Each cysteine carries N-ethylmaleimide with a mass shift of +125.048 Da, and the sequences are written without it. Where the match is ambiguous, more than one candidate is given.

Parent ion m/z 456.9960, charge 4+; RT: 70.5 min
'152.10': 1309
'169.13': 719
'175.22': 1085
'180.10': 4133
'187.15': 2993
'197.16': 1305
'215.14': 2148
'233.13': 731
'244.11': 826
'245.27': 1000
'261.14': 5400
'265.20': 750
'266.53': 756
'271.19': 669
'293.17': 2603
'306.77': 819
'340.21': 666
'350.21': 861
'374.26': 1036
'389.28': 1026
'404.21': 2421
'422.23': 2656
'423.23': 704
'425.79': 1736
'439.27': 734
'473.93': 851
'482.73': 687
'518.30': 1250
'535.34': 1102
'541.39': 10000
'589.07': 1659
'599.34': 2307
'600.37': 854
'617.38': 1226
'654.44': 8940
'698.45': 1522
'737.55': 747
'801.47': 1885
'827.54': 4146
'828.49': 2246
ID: (+42.01)-HLEINPDHPIVETLR
Match probability: 80%
Neutral mass: 1823.955 Da
Annotated peaks: a1 152.10, y1 175.22, b1 180.10, a2 265.20, y2-NH3 271.19, b2 293.17, y3 389.28, b3-H2O 404.21, b3 422.23, b3 13C 423.23, y8^2+ 482.73, y4 518.30, b4 535.34, y10^2+ 589.07, y5-H2O 599.34, y5 617.38, b11^2+ 654.44, y7 827.54, y7 13C 828.49

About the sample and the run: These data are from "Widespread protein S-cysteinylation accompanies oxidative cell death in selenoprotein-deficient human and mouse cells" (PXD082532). Species in the dataset: Homo sapiens and Mus musculus. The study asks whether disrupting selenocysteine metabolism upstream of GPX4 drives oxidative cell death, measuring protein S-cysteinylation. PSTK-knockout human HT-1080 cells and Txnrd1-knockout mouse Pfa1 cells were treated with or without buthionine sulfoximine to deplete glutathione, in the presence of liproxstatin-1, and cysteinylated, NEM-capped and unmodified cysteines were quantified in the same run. Conditions of this sample: extract: in-gel tryptic digest. The peptides result from digestion with trypsin. Instrument used: Orbitrap Fusion Lumos. Fragmentation used: HCD. Fragment m/z values are accurate only to about 0.5.